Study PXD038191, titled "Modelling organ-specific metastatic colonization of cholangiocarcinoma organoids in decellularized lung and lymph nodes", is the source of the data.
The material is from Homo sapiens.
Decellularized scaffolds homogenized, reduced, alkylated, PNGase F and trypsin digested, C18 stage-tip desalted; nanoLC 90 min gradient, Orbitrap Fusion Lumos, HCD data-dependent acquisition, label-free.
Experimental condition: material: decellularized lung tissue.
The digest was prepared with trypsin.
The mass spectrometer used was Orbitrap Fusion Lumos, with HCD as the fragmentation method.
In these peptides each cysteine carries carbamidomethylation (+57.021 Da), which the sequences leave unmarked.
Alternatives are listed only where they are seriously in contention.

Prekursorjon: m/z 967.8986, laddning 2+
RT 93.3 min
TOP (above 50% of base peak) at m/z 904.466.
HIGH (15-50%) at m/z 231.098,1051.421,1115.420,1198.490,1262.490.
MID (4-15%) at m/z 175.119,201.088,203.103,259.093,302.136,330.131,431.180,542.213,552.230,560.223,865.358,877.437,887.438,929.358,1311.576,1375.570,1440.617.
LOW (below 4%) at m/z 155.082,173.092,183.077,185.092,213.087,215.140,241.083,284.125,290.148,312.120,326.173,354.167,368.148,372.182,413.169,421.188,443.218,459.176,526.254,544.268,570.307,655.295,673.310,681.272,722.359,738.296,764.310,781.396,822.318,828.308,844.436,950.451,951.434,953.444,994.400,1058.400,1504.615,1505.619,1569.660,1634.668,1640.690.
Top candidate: TEAEELFGETM[Oxidation]EMMDR
Certainty: 0.99
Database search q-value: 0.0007
Protein: Laminin subunit beta-3 (LAMB3, Q13751)
Organism: Homo sapiens
Precursor neutral mass: 1933.783 Da
Fragment assignments:
m/z 1051.421: y9-CH4SO
m/z 1198.490: y10-CH4SO
m/z 231.098: b2
m/z 1115.420: y9
m/z 1262.490: y10
m/z 330.131: internal EAE
m/z 302.136: b3
m/z 1311.576: y11-CH4SO
m/z 175.119: y1
m/z 203.103: a2
m/z 865.358: y7-CH4SO
m/z 431.180: b4
m/z 1440.617: y12-CH4SO
m/z 929.358: y7
m/z 560.223: b5
m/z 1375.570: y11
m/z 552.230: y4
m/z 542.213: b5-H2O
m/z 413.169: b4-H2O
m/z 421.188: y3
m/z 284.125: b3-H2O
m/z 994.400: y8-CH4SO
m/z 681.272: y5
m/z 1569.660: y13-CH4SO
m/z 655.295: b6-H2O
m/z 1505.619: y12 iso1
m/z 1640.690: y14-CH4SO
m/z 312.120: internal EAE-H2O
m/z 290.148: y2
m/z 1504.615: y12
m/z 213.087: b2-H2O
m/z 1058.400: y8
m/z 764.310: y6-CH4SO
m/z 828.308: y6
m/z 443.218: internal AEEL
m/z 673.310: b6
m/z 459.176: internal EAEE